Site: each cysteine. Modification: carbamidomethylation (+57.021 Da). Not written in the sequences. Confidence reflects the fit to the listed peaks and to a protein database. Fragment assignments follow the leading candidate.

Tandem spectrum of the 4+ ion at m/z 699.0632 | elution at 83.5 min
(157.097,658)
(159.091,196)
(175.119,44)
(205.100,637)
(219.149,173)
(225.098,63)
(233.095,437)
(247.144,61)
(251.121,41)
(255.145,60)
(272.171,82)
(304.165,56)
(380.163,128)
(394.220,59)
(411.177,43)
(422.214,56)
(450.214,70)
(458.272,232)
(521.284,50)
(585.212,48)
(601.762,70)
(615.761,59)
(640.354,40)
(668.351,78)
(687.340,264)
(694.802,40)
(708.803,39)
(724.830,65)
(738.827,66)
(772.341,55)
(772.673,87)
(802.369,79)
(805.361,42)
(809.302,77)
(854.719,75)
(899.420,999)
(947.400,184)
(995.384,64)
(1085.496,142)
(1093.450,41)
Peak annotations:
* 175.119 = y1
* 272.171 = y2
* 458.272 = y4
* 687.340 = y7
* 802.369 = y8
* 899.420 = y9
* 450.214 = y9(2+)
* 1085.496 = y10
* 947.400 = y18(2+)
* 772.341 = y22(3+)
* 805.361 = y23(3+)
* 233.095 = b2
* 380.163 = b3
* 255.145 = y2-NH3
* 205.100 = a2
* 694.802 = precursor-NH3(4+)
* 157.097 = internal-VG
* 219.149 = internal-FV-CO
* 225.098 = internal-SH
* 247.144 = internal-FV
* 304.165 = internal-FVG
* 411.177 = internal-SHW
* 422.214 = internal-GVQH
* 585.212 = internal-PGEEGD
* 159.091 = W immonium
* 772.673 = y22(3+) M+1
Best match: TMFVGVQHPGEEGDSHWPDGGDSVPR (prob. 90%)
Modifications: none | Molecular formula: C120H173N35O41S | Theoretical neutral mass: 2792.2249 Da | Precursor mass error: -0.4 ppm | Matched intensity: 86% | Cleavages seen: 11 of 25 | From protein: Twin-arginine translocation pathway signal sequence domain protein (SPO1860, Q5LSA8) | Residues: 587-612 | Protein's organism: Ruegeria pomeroyi | Precursor neutral mass: 2792.224 Da

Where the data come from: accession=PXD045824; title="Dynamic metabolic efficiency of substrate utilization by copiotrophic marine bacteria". The study covers Alteromonas macleodii and Ruegeria pomeroyi DSS-3. Conditions of this sample: strain: DSS-3; material: cells; medium: acetate. Protease used: trypsin. Data were collected on Orbitrap Fusion.